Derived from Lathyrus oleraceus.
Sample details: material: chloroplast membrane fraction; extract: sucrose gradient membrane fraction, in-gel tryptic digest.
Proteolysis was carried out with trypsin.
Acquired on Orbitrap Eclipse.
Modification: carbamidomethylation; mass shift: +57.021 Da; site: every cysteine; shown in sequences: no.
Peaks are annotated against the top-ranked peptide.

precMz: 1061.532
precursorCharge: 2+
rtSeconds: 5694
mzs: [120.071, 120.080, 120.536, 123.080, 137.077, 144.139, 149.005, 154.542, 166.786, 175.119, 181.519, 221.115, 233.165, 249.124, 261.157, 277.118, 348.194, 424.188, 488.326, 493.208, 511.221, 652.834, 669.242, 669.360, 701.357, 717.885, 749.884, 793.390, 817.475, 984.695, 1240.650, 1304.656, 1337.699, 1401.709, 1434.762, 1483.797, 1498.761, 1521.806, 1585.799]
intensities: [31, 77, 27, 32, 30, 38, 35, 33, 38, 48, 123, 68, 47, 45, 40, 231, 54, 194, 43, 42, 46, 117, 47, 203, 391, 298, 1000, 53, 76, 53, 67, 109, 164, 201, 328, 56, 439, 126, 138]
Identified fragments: [(175.12, "y1+"), (817.48, "y7+"), (1304.66, "y11+"), (652.83, "y11++"), (1401.71, "y12+"), (701.36, "y12++"), (1498.76, "y13+"), (749.88, "y13++"), (1585.80, "y14+"), (277.12, "b2+"), (424.19, "b3+"), (1240.65, "y11-CH4SO+"), (669.36, "y12-CH4SO++"), (1434.76, "y13-CH4SO+"), (717.89, "y13-CH4SO++"), (249.12, "a2+"), (348.19, "FIS internal"), (120.08, "Imm-F")]
Suggested sequence: FEFISPPPM[Oxidation]QDLSEISIR
Certainty: 99%
Alternative assignments: none in contention
Modified residues: oxidation on M9 | Chemical formula: C96H148N22O30S | Calculated monoisotopic mass: 2121.0452 Da | Intensity explained: 77% | Backbone bonds with an ion: 8 of 17 | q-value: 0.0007 | Source protein: DEAD-box ATP-dependent RNA helicase 3 (KIW84_064259, A0A9D4WDV2) | Location: 463-480 | Measured neutral mass: 2121.049 Da | Order not fixed by the main ion series: F1-E2, P8-D11, L12-I17